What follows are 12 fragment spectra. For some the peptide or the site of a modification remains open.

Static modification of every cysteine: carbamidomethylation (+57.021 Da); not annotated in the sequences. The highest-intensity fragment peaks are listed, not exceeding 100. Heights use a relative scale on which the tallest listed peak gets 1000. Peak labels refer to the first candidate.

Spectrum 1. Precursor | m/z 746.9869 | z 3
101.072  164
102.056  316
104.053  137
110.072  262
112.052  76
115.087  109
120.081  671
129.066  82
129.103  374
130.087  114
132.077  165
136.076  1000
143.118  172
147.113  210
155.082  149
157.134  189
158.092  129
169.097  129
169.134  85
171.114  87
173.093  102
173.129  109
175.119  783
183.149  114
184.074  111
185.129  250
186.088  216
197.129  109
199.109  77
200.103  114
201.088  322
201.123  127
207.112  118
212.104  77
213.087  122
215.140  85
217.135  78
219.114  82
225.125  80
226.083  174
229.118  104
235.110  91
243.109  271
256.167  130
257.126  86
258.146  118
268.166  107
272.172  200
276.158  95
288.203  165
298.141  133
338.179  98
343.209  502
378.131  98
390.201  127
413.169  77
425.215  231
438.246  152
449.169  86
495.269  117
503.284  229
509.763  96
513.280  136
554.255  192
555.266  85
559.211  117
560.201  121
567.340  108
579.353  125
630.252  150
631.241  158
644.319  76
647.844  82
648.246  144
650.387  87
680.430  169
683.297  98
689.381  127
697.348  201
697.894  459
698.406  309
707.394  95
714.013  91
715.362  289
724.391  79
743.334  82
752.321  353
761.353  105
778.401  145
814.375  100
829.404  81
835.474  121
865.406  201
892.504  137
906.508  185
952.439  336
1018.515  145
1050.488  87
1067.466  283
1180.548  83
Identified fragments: 175.119 = y1, 338.179 = y2, 425.215 = y3, 554.255 = y4, 683.297 = y5, 200.103 = b2, 761.353 = b7, 158.092 = y1-NH3, 752.321 = y6-H3PO4, 865.406 = y7-H3PO4, 952.439 = y8-H3PO4, 1067.466 = y9-H3PO4, 1180.548 = y10-H3PO4, 559.211 = b5-H2O, 560.201 = b5-NH3, 630.252 = b6-H2O, 631.241 = b6-NH3, 743.334 = b7-H2O, 814.375 = b8-H2O, 101.072 = a1, 256.167 = int(AIA), 378.131 = int(FDD), 449.169 = int(AFDD), 102.056 = E immonium, 120.081 = F immonium, 136.076 = Y immonium
Assignment: QAFDDAIAELDSLS[Phospho]EESYR
Probability: 99%
Modified residues: phosphorylation on S14; Elemental formula: C92H140N23O40P; Calculated monoisotopic mass: 2237.9366 Da

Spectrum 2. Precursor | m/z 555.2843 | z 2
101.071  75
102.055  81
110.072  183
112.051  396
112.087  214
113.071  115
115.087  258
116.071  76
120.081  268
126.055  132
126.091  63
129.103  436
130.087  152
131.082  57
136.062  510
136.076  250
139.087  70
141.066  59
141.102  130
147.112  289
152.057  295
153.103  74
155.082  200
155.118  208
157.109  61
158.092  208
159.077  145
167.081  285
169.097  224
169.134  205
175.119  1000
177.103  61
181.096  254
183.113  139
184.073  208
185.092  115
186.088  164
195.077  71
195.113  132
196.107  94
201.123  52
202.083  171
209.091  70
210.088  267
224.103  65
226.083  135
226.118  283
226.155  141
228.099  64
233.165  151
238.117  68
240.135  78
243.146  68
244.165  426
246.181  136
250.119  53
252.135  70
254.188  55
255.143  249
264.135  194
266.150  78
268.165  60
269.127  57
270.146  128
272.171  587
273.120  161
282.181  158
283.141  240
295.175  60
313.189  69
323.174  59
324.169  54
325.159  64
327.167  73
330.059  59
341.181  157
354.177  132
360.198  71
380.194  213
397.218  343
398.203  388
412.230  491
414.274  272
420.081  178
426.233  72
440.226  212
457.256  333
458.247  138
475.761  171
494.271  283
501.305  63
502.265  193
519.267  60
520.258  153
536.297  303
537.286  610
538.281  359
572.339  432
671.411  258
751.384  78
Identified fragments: 147.112 = y1, 246.181 = y2, 414.274 = y4, 501.305 = y5, 572.339 = y6, 671.411 = y7, 159.077 = b2, 129.103 = y1-H2O, 130.087 = y1-NH3, 141.066 = b2-H2O, 228.099 = b3-H3PO4, 341.181 = b4-H3PO4, 131.082 = a2
Assignment: GTS[Phospho]LVASPAVK
Probability: 85%
Runners-up: none of these [15%]
Modified residues: phosphorylation on S3; Elemental formula: C45H81N12O18P; Calculated monoisotopic mass: 1108.5529 Da

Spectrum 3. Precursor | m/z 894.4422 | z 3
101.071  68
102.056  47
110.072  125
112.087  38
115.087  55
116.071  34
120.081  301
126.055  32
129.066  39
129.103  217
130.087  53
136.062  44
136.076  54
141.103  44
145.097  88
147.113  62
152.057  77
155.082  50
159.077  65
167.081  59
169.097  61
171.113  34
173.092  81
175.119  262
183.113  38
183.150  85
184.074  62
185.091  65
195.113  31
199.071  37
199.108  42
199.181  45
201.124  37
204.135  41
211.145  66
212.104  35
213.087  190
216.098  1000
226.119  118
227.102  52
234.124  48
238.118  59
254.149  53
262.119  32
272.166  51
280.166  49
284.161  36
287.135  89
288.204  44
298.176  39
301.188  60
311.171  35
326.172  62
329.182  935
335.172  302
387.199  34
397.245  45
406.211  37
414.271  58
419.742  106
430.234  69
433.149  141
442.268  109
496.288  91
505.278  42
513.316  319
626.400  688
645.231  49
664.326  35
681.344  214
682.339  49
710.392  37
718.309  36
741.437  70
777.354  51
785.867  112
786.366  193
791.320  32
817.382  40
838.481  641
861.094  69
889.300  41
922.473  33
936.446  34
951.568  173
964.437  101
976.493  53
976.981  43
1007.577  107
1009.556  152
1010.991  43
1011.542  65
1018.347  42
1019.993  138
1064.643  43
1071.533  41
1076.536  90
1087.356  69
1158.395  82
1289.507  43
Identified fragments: 175.119 = y1, 288.204 = y2, 513.316 = y4, 626.400 = y5, 741.437 = y6, 838.481 = y7, 419.742 = y7^2, 951.568 = y8, 1064.643 = y9, 216.098 = b2, 329.182 = b3, 442.268 = b4, 496.288 = y4-NH3, 1071.533 = y20-H3PO4^2, 199.071 = b2-NH3, 311.171 = b3-H2O, 301.188 = a3, 414.271 = a4, 155.082 = int(PG), 159.077 = int(SA), 183.150 = int(IP-CO), 185.091 = int(PD-CO), 195.113 = int(PP), 211.145 = int(IP), 213.087 = int(PD), 226.119 = int(PQ), 326.172 = int(LPD), 433.149 = int(PPGT[Phospho]), 645.231 = int(PPGT[Phospho]PD), 101.071 = Q immonium, 102.056 = E immonium, 112.087 = R-NH3 immonium
Assignment: TNLIPPGT[Phospho]PDEDESAILPDIPQLR
Probability: 50%
Runners-up: TNLIPPGTPDEDES[Phospho]AILPDIPQLR [40%]

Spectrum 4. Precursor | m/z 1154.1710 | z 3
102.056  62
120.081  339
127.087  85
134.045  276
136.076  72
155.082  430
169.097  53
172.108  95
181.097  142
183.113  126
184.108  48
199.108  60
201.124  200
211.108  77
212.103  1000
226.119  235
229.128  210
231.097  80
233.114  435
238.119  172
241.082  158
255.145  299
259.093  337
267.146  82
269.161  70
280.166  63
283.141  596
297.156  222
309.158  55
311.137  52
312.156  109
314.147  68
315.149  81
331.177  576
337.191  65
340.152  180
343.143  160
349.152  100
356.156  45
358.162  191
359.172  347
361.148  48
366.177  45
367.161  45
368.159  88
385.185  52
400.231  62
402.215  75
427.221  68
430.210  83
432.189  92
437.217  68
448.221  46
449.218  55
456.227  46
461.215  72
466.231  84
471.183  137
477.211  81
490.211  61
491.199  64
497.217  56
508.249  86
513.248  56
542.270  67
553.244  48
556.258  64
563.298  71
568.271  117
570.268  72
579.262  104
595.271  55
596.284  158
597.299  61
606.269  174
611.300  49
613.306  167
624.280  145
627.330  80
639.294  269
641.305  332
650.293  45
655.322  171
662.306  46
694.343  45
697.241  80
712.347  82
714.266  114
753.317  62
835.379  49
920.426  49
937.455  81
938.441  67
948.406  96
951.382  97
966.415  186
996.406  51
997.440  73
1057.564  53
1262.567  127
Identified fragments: 134.045 = y1, 233.114 = y2, 491.199 = y4, 311.137 = b2, 368.159 = b3, 553.244 = b6, 624.280 = b7, 835.379 = b10, 966.415 = b11, 1262.567 = b15, 606.269 = b7-H2O, 948.406 = b11-H2O, 596.284 = a7, 212.103 = int(PGG), 226.119 = int(GAP), 283.141 = int(GGAP), 297.156 = int(PGAA), 340.152 = int(VEE-H2O), 343.143 = int(PGGM), 349.152 = int(YGAG), 356.156 = int(PGSN), 358.162 = int(VEE), 359.172 = int(PGGF), 427.221 = int(PTVE), 437.217 = int(PGGAPG), 456.227 = int(PGGFP), 471.183 = int(PGSND), 497.217 = int(PGGMPG), 513.248 = int(PGGFPG), 102.056 = E immonium, 120.081 = F immonium, 136.076 = Y immonium
Assignment: FYGAGGAPGGMPGAAPGGFPGGAPGSNDNEGPTVEEVD
Probability: 90%
Modified residues: none; Elemental formula: C149H214N40O54S; Calculated monoisotopic mass: 3459.4950 Da

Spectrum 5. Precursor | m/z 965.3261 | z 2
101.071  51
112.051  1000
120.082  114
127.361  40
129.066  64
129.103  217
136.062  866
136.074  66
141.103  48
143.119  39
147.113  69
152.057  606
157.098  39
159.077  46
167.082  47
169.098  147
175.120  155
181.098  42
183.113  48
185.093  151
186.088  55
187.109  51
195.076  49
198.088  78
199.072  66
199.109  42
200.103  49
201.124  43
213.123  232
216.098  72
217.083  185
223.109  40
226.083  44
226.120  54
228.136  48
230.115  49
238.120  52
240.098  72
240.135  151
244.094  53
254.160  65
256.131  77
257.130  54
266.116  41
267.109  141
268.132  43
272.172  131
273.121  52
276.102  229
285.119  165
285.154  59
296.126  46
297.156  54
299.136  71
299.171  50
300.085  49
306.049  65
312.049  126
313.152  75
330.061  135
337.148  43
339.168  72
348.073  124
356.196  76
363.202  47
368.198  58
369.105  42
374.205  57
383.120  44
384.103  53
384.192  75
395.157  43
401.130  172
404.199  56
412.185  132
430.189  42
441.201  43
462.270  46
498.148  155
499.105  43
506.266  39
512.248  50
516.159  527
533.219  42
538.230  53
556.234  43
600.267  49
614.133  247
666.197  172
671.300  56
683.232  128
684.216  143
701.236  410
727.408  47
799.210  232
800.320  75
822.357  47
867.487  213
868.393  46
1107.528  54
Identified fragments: 129.066 = b2, 216.098 = b3, 217.083 = y2-H3PO4, 499.105 = y4-H3PO4, 614.133 = y5-H3PO4, 799.210 = y7-H3PO4, 198.088 = b3-H2O, 285.119 = b4-H2O, 384.192 = b5-H2O, 441.201 = b6-H2O, 556.234 = b7-H2O, 101.071 = a2
Assignment: AGSSVGDAMSAVGQDS[Phospho]DS[Phospho]E
Probability: 40%
Runners-up: AGSSVGDAMS[Phospho]AVGQDSDS[Phospho]E [30%]; AGSS[Phospho]VGDAMSAVGQDSDS[Phospho]E [10%]; none of these [20%]

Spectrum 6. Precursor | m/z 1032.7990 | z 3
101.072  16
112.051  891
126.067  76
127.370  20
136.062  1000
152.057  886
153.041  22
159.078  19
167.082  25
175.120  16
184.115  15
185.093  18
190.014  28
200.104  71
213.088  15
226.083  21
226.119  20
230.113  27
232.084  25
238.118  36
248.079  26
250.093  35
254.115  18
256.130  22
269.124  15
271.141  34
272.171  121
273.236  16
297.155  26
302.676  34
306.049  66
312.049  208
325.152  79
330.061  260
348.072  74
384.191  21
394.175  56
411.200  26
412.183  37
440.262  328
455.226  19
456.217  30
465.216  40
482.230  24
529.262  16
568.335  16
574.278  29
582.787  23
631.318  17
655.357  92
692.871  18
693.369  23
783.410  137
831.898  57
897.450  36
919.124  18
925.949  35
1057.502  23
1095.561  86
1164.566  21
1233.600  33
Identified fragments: 175.120 = y1, 272.171 = y2, 440.262 = y4, 655.357 = y6, 783.410 = y8, 897.450 = y9, 1095.561 = y11, 200.104 = b2, 271.141 = b3, 1164.566 = y12-H3PO4, 582.787 = y12-H3PO4^2, 254.115 = b3-NH3, 325.152 = b4-NH3, 411.200 = b5-H2O, 412.183 = b5-NH3, 482.230 = b6-H2O, 1057.502 = b12-H2O, 101.072 = a1, 230.113 = int(AAS), 238.118 = int(PSA-H2O), 256.130 = int(PSA), 297.155 = int(QPA), 384.191 = int(ASQP)
Assignment: QAAASASSATTQAATPSASSSS[Phospho]PTNGASQPAPR
Probability: 65%
Runners-up: QAAASASSATTQAAT[Phospho]PSASSSSPTNGASQPAPR [5%]; none of these [30%]

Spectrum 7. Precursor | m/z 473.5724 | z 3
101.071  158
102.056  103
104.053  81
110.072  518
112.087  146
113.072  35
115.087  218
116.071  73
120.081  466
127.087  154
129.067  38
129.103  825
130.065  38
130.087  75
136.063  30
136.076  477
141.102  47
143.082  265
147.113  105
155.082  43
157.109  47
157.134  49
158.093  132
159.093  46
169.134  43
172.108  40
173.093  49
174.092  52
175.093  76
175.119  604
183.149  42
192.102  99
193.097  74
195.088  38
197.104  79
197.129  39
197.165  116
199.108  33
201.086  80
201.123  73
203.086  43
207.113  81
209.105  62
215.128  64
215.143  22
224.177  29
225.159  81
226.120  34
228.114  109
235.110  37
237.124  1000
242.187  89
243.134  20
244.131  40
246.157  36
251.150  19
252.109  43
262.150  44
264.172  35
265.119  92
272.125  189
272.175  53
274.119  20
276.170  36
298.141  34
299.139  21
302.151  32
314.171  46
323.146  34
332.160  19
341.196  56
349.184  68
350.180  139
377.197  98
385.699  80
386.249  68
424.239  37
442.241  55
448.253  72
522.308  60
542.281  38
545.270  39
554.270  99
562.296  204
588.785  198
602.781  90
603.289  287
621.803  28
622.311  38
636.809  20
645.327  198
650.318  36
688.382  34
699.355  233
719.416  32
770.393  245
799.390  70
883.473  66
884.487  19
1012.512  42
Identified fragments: 175.119 = y1, 262.150 = y2, 349.184 = y3, 175.093 = y3^2, 448.253 = y4, 562.296 = y5, 699.355 = y6, 350.180 = y6^2, 770.393 = y7, 385.699 = y7^2, 883.473 = y8, 442.241 = y8^2, 1012.512 = y9, 542.281 = y10^2, 265.119 = b2, 157.109 = y1-H2O, 158.093 = y1-NH3, 332.160 = y3-NH3, 545.270 = y5-NH3, 650.318 = y12-H2O^2, 237.124 = a2, 272.125 = int(AAE), 314.171 = int(AEI), 323.146 = int(AHN), 102.056 = E immonium, 110.072 = H immonium, 112.087 = R-NH3 immonium, 136.076 = Y immonium
Assignment: TYAAEIAHNVSSR
Probability: 99%
Modified residues: none; Elemental formula: C60H95N19O21; Calculated monoisotopic mass: 1417.6950 Da

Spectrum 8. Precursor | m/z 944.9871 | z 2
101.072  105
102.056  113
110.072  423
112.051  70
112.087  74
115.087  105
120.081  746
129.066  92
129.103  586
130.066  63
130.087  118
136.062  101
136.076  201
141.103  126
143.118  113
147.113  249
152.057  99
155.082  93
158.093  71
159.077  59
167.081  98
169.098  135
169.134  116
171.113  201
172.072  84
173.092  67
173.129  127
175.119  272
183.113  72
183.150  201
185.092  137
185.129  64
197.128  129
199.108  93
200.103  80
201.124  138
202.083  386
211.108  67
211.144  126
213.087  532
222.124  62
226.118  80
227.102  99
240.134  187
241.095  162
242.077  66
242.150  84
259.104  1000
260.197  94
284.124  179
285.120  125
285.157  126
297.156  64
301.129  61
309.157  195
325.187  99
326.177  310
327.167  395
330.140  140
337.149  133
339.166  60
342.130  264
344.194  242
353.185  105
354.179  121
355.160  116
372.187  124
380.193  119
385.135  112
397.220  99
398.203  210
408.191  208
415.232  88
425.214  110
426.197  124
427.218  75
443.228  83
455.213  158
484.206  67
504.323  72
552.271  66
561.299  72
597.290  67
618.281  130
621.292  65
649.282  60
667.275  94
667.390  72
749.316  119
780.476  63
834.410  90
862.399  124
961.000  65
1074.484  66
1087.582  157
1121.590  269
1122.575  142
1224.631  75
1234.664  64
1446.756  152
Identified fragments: 147.113 = y1, 260.197 = y2, 504.323 = y4, 667.390 = y5, 780.476 = y6, 1121.590 = y9, 561.299 = y9^2, 1234.664 = y10, 1446.756 = y12, 202.083 = b2, 259.104 = b3, 372.187 = b4, 443.228 = b5, 129.103 = y1-H2O, 130.087 = y1-NH3, 241.095 = b3-H2O, 242.077 = b3-NH3, 354.179 = b4-H2O, 355.160 = b4-NH3, 425.214 = b5-H2O, 426.197 = b5-NH3, 344.194 = a4, 415.232 = a5, 242.150 = int(GLA), 284.124 = int(APD), 285.157 = int(NGL), 342.130 = int(PED), 455.213 = int(DLPE), 552.271 = int(PDLPE), 618.281 = int(PEDLY), 749.316 = int(PEDLYM), 102.056 = E immonium, 136.076 = Y immonium
Assignment: SNGLAPDLPEDLYMLIK
Probability: 99%
Modified residues: none; Elemental formula: C85H137N19O27S; Calculated monoisotopic mass: 1887.9652 Da

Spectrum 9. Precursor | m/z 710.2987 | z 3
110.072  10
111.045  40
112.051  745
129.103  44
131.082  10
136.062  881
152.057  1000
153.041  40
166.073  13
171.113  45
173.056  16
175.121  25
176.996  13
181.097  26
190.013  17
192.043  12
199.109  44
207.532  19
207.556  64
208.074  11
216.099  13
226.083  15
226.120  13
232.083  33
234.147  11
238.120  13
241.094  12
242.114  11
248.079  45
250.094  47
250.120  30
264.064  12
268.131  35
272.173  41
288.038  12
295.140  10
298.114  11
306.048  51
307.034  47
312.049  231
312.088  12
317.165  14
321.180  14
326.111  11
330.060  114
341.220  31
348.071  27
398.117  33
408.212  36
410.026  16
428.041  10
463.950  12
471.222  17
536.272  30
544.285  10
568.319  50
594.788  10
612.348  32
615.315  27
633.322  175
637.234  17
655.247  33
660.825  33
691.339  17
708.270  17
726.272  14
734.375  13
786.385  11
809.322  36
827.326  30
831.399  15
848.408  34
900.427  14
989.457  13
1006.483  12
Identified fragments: 234.147 = y2, 321.180 = y3, 408.212 = y4, 536.272 = y6, 633.322 = y7, 317.165 = y7^2, 734.375 = y8, 848.408 = y9, 1006.483 = y11, 173.056 = b2, 129.103 = y1-H2O, 615.315 = y7-H2O, 831.399 = y9-NH3, 989.457 = y11-NH3, 326.111 = b5-H2O, 655.247 = b10-H2O, 726.272 = b11-H2O, 827.326 = b12-H3PO4
Assignment: DGGGGGGSGAAT[Phospho]PTSANTPGASSSK
Probability: 55%
Runners-up: DGGGGGGS[Phospho]GAATPTSANTPGASSSK [20%]; DGGGGGGSGAATPT[Phospho]SANTPGASSSK [5%]; none of these [20%]

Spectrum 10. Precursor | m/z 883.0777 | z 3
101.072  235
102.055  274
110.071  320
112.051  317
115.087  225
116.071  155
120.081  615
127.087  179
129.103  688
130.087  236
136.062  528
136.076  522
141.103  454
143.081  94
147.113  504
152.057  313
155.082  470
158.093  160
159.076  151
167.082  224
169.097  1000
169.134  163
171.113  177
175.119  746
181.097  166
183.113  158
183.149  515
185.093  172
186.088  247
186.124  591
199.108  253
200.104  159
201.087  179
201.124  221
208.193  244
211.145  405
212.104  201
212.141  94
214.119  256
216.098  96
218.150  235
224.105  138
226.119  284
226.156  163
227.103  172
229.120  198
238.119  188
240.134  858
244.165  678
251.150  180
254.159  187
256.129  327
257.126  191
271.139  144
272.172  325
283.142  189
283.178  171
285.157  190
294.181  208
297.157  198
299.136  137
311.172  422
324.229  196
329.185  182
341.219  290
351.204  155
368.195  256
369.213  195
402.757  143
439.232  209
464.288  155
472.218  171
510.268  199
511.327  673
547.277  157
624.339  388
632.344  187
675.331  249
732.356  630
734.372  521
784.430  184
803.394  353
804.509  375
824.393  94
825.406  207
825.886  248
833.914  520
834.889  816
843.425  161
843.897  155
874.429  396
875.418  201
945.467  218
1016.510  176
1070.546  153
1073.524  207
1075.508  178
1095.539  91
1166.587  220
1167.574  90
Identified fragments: 147.113 = y1, 218.150 = y2, 547.277 = y5, 675.331 = y7, 732.356 = y8, 803.394 = y9, 874.429 = y10, 945.467 = y11, 1016.510 = y12, 1073.524 = y13, 229.120 = b2, 129.103 = y1-H2O, 130.087 = y1-NH3, 329.185 = y3-H2O, 624.339 = b6-H3PO4, 825.406 = b9-H3PO4, 1095.539 = b13-H3PO4, 1166.587 = b14-H3PO4, 201.124 = a2, 102.055 = E immonium
Assignment: DLLS[Phospho]NVGSGGAAAAPAAAGAAAAGGAAEEAK
Probability: 85%
Runners-up: none of these [15%]
Modified residues: phosphorylation on S4; Elemental formula: C106H176N33O44P; Calculated monoisotopic mass: 2646.2287 Da

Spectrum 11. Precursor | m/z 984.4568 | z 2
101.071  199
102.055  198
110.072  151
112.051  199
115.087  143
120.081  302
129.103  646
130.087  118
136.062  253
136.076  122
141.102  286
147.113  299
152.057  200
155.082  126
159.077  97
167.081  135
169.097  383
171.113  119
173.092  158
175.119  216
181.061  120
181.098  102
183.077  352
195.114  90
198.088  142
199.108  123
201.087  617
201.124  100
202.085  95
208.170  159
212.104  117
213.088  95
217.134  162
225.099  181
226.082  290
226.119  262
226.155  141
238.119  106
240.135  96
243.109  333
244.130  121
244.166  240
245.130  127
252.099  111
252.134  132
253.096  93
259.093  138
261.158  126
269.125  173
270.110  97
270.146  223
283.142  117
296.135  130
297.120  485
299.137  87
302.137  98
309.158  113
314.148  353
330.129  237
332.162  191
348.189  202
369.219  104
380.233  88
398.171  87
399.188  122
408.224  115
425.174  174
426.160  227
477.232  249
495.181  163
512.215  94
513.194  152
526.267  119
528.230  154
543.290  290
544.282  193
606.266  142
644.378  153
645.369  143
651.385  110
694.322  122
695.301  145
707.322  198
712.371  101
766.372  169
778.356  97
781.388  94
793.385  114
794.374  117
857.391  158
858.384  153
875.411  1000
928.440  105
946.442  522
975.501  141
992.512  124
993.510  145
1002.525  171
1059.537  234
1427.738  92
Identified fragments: 147.113 = y1, 261.158 = y2, 348.189 = y3, 477.232 = y4, 606.266 = y5, 707.322 = y6, 778.356 = y7, 875.411 = y8, 946.442 = y9, 1059.537 = y10, 243.109 = b2, 314.148 = b3, 129.103 = y1-H2O, 130.087 = y1-NH3, 244.130 = y2-NH3, 857.391 = y8-H2O, 858.384 = y8-NH3, 928.440 = y9-H2O, 1427.738 = y14-H3PO4, 225.099 = b2-H2O, 226.082 = b2-NH3, 296.135 = b3-H2O, 297.120 = b3-NH3, 425.174 = b4-H2O, 426.160 = b4-NH3, 512.215 = b5-H2O, 513.194 = b5-NH3, 101.071 = a1, 240.135 = int(APA), 252.134 = int(PAT-H2O), 270.146 = int(PAT), 302.137 = int(ATE), 399.188 = int(PATE), 528.230 = int(PATEE), 102.055 = E immonium
Assignment: QNAESLS[Phospho]VIAPATEESNK
Probability: 90%
Modified residues: phosphorylation on S7; Elemental formula: C78H131N22O35P; Calculated monoisotopic mass: 1966.8885 Da

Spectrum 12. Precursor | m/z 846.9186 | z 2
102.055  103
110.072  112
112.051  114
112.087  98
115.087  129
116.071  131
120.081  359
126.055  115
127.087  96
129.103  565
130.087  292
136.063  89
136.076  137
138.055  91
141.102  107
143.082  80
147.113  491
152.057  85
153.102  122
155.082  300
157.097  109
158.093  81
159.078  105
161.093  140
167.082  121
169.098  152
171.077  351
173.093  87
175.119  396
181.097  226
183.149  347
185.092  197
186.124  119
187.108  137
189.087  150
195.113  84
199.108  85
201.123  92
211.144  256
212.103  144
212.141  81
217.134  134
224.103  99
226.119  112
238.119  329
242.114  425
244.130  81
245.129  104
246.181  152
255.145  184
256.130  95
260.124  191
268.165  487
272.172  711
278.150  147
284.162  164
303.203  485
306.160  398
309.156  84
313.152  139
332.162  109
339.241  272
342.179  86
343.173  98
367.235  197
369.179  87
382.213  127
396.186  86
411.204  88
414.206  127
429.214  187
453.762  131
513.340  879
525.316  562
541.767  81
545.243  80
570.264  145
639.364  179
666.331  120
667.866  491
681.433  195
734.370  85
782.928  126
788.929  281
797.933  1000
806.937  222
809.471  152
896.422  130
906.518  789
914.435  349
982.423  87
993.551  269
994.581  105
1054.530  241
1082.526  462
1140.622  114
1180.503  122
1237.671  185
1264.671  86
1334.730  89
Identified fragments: 147.113 = y1, 246.181 = y2, 303.203 = y3, 513.340 = y5, 681.433 = y7, 343.173 = b3, 414.206 = b4, 1180.503 = b12, 129.103 = y1-H2O, 130.087 = y1-NH3, 570.264 = b6-H3PO4, 914.435 = b10-H3PO4, 1082.526 = b12-H3PO4, 541.767 = b12-H3PO4^2, 797.933 = p-H3PO4^2, 224.103 = int(GSP-H2O), 238.119 = int(SPA-H2O), 242.114 = int(GSP), 256.130 = int(SPA), 268.165 = int(PLG), 313.152 = int(GSPA), 367.235 = int(PLGV), 102.055 = E immonium, 112.087 = R-NH3 immonium
Assignment: RGEAS[Phospho]SISGSPAPLGVK
Probability: 50%
Runners-up: RGEASS[Phospho]ISGSPAPLGVK [25%]; RGEASSIS[Phospho]GSPAPLGVK [10%]; RGEASSISGS[Phospho]PAPLGVK [10%]

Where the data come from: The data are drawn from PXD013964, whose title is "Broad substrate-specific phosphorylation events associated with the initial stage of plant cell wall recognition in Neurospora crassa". Taxon: Neurospora crassa. The protein sample was treated with trypsin for digestion. The instrument used was Q Exactive.